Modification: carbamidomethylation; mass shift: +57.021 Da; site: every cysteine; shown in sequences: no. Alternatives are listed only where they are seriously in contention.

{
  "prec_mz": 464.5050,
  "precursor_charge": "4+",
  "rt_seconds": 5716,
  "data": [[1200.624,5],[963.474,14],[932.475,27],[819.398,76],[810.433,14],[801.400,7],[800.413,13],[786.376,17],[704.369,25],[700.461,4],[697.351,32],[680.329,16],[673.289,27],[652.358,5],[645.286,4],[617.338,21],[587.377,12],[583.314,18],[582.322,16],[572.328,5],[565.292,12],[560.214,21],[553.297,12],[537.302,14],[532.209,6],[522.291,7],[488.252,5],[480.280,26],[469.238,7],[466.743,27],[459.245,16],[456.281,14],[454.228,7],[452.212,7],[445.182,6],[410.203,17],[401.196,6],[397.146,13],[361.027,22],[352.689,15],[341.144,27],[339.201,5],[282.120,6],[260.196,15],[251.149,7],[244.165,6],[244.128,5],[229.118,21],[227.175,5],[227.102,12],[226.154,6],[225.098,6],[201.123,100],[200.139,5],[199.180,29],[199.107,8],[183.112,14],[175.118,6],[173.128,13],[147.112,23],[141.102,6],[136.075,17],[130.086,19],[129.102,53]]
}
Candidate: DLKPENLLIDSHGYLK (99%)
Molecular formula: C84H135N21O26 | Precursor mass error: +1.2 ppm | Cleavages seen: 10 of 15 | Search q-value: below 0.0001 | Order not shown by the fragments: D1-L2, K3-N6, G13-Y14
Explained peaks: 201.12 (a2), 819.40 (y7), 129.10 (y1-H2O), 697.35 (b6), 199.18 (int(LL-CO)), 466.74 (y8²⁺), 932.48 (y8), 341.14 (int(PEN)), 480.28 (y4), 704.37 (y6), 147.11 (y1), 229.12 (b2), 617.34 (y5), 130.09 (y1-NH3), 136.08 (immonium Y), 410.20 (y7²⁺), 459.25 (b12³⁺), 680.33 (b6-NH3), 352.69 (y6²⁺), 260.20 (y2), 810.43 (b7), 397.15 (int(DSHG)), 565.29 (b5-H2O), 227.10 (int(PE)), 199.11 (int(PE-CO)), 454.23 (int(PENL)), 469.24 (int(KPEN)), 225.10 (int(SH)), 401.20 (y7-H2O²⁺), 226.15 (int(KP)), 282.12 (int(SHG)), 445.18 (int(SHGY)), 227.18 (int(LL)), 339.20 (b3-H2O)

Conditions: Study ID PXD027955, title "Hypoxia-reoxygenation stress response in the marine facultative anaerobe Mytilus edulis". The sample was sourced from Mytilus edulis. Experimental condition: material: digestive gland mitochondria; extract: phosphoprotein enrichment; treatment: normoxic control. The digest was prepared with trypsin. The instrument was Q Exactive.